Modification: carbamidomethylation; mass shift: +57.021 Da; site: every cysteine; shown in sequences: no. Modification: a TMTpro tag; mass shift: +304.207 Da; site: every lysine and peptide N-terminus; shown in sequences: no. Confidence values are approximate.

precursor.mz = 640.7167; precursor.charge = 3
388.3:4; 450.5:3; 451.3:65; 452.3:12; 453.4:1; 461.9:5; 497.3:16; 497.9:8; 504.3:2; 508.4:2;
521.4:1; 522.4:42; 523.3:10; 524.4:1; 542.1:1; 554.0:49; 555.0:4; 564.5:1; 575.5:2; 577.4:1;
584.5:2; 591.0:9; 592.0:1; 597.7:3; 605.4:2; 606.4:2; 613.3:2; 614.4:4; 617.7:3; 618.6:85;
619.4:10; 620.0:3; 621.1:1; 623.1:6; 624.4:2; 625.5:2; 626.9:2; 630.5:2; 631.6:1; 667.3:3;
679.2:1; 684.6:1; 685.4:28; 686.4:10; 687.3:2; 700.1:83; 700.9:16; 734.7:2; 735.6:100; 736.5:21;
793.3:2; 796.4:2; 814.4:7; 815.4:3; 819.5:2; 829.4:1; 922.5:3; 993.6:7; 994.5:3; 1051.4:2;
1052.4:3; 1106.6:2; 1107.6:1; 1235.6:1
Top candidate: LLVYEALEYAK
Est. probability: 99%
Runners-up: none close
Modified residues: only the fixed ones
Theoretical neutral mass: 1919.1265 Da
Share of listed intensity explained: 79%
Bond coverage: 7 of 10
Protein: Regulator of microtubule dynamics protein 1 (RMDN1, Q96DB5)
Species: Homo sapiens
Neutral mass: 1919.128 Da
Stretches of unproven order: L1-V3, Y4-E5
Assignments:
388.3:4 ?; 450.5:3 ?; 451.3:65 y1; 452.3:12 y1 13C; 453.4:1 ?; 461.9:5 b5++; 497.3:16 b6++; 497.9:8 ?; 504.3:2 y2-H2O; 508.4:2 ?;
521.4:1 ?; 522.4:42 y2; 523.3:10 y2 13C; 524.4:1 ?; 542.1:1 ?; 554.0:49 b7++; 555.0:4 ?; 564.5:1 ?; 575.5:2 ?; 577.4:1 ?;
584.5:2 ?; 591.0:9 ?; 592.0:1 ?; 597.7:3 ?; 605.4:2 ?; 606.4:2 ?; 613.3:2 ?; 614.4:4 ?; 617.7:3 ?; 618.6:85 b8++;
619.4:10 ?; 620.0:3 ?; 621.1:1 ?; 623.1:6 ?; 624.4:2 ?; 625.5:2 ?; 626.9:2 ?; 630.5:2 b3; 631.6:1 ?; 667.3:3 y3-H2O;
679.2:1 ?; 684.6:1 ?; 685.4:28 y3; 686.4:10 y3 13C; 687.3:2 ?; 700.1:83 b9++; 700.9:16 ?; 734.7:2 ?; 735.6:100 b10++; 736.5:21 ?;
793.3:2 ?; 796.4:2 ?; 814.4:7 y4; 815.4:3 y4 13C; 819.5:2 ?; 829.4:1 ?; 922.5:3 b5; 993.6:7 b6; 994.5:3 b6 13C; 1051.4:2 ?;
1052.4:3 ?; 1106.6:2 b7; 1107.6:1 b7 13C; 1235.6:1 ?

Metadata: Taxonomy: Homo sapiens. Recorded for this sample: material: retina (macular punch inferior to fovea); mixed in multiplex: post-mortem interval 12 h and 18 h, 7 donors; fraction: high pH fraction 31% acetonitrile. The peptides result from digestion with trypsin. The measurements used Orbitrap Eclipse as the mass spectrometer and CID for fragmentation. The fragment scans are low resolution (about ±0.5 m/z).